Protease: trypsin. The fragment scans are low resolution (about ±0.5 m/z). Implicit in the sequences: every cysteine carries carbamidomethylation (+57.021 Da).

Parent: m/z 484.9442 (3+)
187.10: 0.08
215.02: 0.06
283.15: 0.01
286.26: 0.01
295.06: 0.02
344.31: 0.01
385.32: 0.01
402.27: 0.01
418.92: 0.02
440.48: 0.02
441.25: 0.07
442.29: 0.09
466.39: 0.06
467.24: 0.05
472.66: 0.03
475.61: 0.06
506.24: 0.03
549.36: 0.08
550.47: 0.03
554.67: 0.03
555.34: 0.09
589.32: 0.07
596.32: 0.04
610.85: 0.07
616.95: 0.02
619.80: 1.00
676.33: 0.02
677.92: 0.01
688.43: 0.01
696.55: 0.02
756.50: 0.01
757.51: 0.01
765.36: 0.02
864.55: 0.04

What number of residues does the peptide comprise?
13 residues in total.

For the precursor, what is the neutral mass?
1451.811 Da, obtained as 3 × (m/z − 1.00728).

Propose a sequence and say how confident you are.
TLEEVGK[+8.0142]VFGVTR[+10.0083]
Confidence: confident, 99%

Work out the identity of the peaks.
y_4 442.29
y_5 589.32
y_6 688.43
y_8²⁺ 441.25
y_10²⁺ 555.34
y_11²⁺ 619.80
y_12²⁺ 676.33
b_2 215.02
b_7 765.36
b_8 864.55
b_9²⁺ 506.24
y_11-H2O²⁺ 610.85
a_2 187.10

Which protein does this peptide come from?
RNA polymerase sigma factor SigA (sigA, P0A0I8), residues 328 to 340.